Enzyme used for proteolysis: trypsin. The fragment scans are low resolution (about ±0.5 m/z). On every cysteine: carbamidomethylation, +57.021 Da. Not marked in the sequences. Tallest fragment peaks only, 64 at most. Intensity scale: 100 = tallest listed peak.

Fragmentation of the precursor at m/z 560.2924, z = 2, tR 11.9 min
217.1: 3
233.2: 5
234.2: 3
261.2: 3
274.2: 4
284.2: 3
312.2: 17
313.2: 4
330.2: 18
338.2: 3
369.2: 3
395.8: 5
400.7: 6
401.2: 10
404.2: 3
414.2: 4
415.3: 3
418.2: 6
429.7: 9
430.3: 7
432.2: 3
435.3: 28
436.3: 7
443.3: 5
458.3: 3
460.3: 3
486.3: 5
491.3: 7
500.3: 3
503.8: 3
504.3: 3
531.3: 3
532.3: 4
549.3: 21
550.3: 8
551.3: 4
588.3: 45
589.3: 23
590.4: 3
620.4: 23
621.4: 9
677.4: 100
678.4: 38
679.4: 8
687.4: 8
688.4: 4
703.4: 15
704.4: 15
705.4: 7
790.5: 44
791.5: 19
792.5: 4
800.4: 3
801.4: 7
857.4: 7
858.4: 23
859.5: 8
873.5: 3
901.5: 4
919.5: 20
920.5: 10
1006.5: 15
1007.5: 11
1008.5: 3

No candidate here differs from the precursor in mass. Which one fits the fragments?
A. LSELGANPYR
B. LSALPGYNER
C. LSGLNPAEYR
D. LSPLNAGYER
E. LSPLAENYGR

The peptide is LSELGANPYR (A). The matched b and y ions number 14 for A, 5 for B, 6 for C, 4 for D and 4 for E.

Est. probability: 99%
Peak assignments:
y2	338.2
y3	435.3
y4	549.3
y5	620.4
y6	677.4
y7	790.5
y7^2+	395.8
y8	919.5
y8^2+	460.3
y9	1006.5
y9^2+	503.8
b3	330.2
b4	443.3
b5	500.3
y3-NH3	418.2
y4-H2O	531.3
y4-NH3	532.3
y8-H2O	901.5
b3-H2O	312.2
y3 iso1	436.3
y4 iso1	550.3
y5 iso1	621.4
y6 iso1	678.4
y7 iso1	791.5
y8 iso1	920.5
y9 iso1	1007.5